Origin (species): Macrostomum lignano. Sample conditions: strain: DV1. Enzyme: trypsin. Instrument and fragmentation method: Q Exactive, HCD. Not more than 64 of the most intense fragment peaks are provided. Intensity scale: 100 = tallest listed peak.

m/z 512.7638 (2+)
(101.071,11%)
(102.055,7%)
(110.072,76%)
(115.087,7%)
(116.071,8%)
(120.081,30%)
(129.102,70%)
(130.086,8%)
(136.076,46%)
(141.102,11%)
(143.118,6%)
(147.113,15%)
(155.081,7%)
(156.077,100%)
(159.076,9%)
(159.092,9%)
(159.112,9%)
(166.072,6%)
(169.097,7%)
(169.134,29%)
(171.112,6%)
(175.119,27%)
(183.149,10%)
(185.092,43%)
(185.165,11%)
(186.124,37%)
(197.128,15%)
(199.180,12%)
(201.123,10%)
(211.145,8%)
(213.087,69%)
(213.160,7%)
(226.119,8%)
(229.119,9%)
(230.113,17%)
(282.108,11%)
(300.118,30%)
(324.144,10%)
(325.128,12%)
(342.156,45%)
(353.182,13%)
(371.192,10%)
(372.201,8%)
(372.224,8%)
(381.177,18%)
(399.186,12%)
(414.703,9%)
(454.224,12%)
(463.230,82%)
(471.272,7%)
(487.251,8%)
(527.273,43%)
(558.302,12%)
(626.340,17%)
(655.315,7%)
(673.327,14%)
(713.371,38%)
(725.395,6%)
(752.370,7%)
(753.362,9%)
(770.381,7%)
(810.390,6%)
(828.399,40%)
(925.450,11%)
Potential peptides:
1) VPDSVGKWH: 0.99
Elemental formula: C47H69N13O13 | Mass error: -0.7 ppm | Intensity explained: 63% | Bond coverage: 7 of 8 | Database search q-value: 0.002 | Precursor neutral mass: 1023.513 Da | Order not fixed by the main ion series: G6-K7
Ions assigned: 156.077 = y1, 463.230 = y8²⁺, 110.072 = imm H, 213.087 = int(PD), 342.156 = y2, 185.092 = int(PD-CO), 527.273 = y4, 828.399 = y7, 713.371 = y6, 186.124 = int(GK), 300.118 = int(PDS), 169.134 = a2, 381.177 = b4-H2O, 626.340 = y5, 197.128 = b2, 454.224 = y8-H2O²⁺, 399.186 = b4, 925.450 = y8, 282.108 = int(PDS-H2O), 371.192 = a4, 324.144 = y2-H2O, 159.092 = imm W, 414.703 = y7²⁺, 372.201 = int(GKW), 372.224 = int(SVGK), 471.272 = int(VGKW), 810.390 = y7-H2O